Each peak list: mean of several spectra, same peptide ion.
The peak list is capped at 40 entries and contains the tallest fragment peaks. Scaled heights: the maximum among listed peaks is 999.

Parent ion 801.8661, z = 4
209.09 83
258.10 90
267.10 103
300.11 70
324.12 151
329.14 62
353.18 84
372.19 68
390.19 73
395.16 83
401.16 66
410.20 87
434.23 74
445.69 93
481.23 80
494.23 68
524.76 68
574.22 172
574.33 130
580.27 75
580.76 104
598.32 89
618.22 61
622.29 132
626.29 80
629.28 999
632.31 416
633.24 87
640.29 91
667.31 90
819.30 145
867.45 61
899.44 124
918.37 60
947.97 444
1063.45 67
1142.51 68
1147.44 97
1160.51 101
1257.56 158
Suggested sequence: EHM(ox)GFSNVNDYPPSDTLELSSDHLIENK
Estimated probability: 0.90
Elemental formula: C137H206N36O51S; Residues the ladder does not order: E1-H2, M3-F5, S6-N7, N9-D10, P13-I25, E26-K28
Peak annotations: 267.10: b2, 300.11: int. PSD, 329.14: int. VND, 372.19: y3-H2O, 390.19: y3, 401.16: int. PSDT, 574.22: b10++, 618.22: b5, 632.31: y17+++, 819.30: b7, 899.44: y16++, 918.37: b8, 947.97: y17++, 1147.44: b10

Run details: Taxonomy: Zea mays. Fragmentation was done with CID.